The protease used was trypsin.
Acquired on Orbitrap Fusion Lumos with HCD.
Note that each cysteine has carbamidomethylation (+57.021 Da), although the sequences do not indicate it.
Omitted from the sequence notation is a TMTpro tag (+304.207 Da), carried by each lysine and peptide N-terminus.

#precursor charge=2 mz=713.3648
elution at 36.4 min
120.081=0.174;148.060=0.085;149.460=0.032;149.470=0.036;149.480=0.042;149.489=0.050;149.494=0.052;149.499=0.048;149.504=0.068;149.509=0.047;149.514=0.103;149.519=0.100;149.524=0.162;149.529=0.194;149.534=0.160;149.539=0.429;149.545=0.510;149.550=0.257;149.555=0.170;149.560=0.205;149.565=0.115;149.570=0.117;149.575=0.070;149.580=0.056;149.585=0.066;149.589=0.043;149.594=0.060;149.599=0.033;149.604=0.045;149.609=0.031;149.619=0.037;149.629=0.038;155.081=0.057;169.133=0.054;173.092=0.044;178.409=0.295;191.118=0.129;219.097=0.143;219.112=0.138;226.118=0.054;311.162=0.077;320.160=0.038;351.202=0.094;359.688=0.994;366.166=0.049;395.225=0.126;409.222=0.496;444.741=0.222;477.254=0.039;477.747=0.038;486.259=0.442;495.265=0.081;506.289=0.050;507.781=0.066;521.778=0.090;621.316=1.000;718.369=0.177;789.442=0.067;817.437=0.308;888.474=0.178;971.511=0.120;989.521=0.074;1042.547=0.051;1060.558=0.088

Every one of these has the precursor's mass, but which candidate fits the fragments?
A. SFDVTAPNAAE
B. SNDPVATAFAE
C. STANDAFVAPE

Answer: B

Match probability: 0.99
What each peak is: {"120.081": "imm F", "148.060": "y1", "219.097": "y2", "320.160": "internal-TAF", "366.166": "y3", "506.289": "b2", "621.316": "b3", "718.369": "b4", "789.442": "a5", "817.437": "b5", "888.474": "b6", "971.511": "b7-H2O", "989.521": "b7", "1042.547": "b8-H2O", "1060.558": "b8"}